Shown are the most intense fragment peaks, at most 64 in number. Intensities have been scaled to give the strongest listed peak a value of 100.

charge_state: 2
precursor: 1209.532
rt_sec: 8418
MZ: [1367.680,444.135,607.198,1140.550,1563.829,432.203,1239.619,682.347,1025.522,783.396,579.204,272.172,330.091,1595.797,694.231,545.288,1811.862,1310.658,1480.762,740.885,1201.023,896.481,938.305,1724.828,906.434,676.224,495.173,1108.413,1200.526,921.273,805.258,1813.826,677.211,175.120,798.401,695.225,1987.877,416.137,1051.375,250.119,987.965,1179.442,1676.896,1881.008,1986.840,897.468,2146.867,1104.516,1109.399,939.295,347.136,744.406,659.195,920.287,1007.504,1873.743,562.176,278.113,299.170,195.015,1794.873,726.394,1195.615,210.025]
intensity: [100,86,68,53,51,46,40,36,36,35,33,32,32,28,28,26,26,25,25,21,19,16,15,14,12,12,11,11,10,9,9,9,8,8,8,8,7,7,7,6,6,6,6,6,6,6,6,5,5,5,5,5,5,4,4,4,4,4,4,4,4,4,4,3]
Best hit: C(pyrocam)WNYSEDLGAVDELTHLC(cam)PR (75%)
Fragment matches:
175.120 → y1
250.119 → NY-CO internal
272.172 → y2
278.113 → NY internal
330.091 → b2
416.137 → a3
432.203 → y3
444.135 → b3
495.173 → YSED internal
545.288 → y4
579.204 → a4
607.198 → b4
676.224 → b5-H2O
677.211 → b5-NH3
682.347 → y5
694.231 → b5
740.885 → y13^2
783.396 → y6
798.401 → y14^2
805.258 → b6-H2O
896.481 → y7
906.434 → y16^2
920.287 → b7-H2O
921.273 → b7-NH3
938.305 → b7
987.965 → y17^2
1007.504 → y8-H2O
1025.522 → y8
1051.375 → b8
1108.413 → b9
1140.550 → y9
1179.442 → b10
1200.526 → parent-H2O^2
1201.023 → parent-NH3^2
1239.619 → y10
1310.658 → y11
1367.680 → y12
1480.762 → y13
1595.797 → y14
1724.828 → y15
1811.862 → y16

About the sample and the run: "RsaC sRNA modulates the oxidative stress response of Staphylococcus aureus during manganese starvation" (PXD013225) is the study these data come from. The sample material stems from Staphylococcus aureus. Experimental condition: material: cytoplasmic proteins; method: label-free nanoLC-MS/MS. Proteins were cut into peptides with trypsin.